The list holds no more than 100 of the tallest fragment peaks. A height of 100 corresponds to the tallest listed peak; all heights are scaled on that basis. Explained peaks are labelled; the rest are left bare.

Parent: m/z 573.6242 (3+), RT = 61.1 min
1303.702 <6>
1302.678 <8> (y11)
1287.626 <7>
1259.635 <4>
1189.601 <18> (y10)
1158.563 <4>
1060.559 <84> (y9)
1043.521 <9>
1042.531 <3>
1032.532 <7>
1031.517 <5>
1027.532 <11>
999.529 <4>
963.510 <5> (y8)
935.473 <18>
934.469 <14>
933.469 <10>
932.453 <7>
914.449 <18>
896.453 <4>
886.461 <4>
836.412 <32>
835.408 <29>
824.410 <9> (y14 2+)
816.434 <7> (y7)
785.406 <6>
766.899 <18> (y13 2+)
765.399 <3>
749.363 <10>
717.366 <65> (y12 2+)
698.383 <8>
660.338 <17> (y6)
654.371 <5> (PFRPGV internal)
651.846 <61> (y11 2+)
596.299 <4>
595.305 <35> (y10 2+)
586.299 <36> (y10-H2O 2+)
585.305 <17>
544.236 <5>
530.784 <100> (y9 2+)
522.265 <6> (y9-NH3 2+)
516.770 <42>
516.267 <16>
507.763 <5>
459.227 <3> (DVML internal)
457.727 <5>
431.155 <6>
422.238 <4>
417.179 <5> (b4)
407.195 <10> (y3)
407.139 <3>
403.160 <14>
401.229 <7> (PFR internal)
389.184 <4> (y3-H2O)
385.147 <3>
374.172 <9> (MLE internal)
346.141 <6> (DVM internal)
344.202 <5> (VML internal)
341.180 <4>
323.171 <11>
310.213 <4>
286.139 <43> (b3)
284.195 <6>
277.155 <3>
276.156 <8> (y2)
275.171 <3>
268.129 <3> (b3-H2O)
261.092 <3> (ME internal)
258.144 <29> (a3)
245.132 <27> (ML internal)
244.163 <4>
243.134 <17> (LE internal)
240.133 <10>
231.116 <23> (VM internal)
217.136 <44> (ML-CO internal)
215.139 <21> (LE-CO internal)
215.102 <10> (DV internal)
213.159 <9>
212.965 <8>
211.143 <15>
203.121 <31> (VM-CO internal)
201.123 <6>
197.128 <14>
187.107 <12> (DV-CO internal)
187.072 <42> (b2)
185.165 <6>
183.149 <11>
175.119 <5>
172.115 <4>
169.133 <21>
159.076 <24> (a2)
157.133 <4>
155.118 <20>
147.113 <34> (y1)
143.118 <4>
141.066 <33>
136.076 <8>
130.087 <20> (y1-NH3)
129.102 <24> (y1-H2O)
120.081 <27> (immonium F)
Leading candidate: ADVMLEPFRPGVMEK
Probability: 99%
PTMs: none
Molecular formula: C76H123N19O22S2
Calculated monoisotopic mass: 1717.8531 Da
Precursor error: -1.4 ppm

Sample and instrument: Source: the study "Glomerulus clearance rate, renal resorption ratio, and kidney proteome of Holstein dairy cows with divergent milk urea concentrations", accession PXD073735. Sampled organism(s): Bos taurus. Sample conditions: strain: German Holstein; material: kidney cortex and medulla; medium: total mixed ration, 15% crude protein. The digest was prepared with trypsin. Recorded on Q Exactive HF.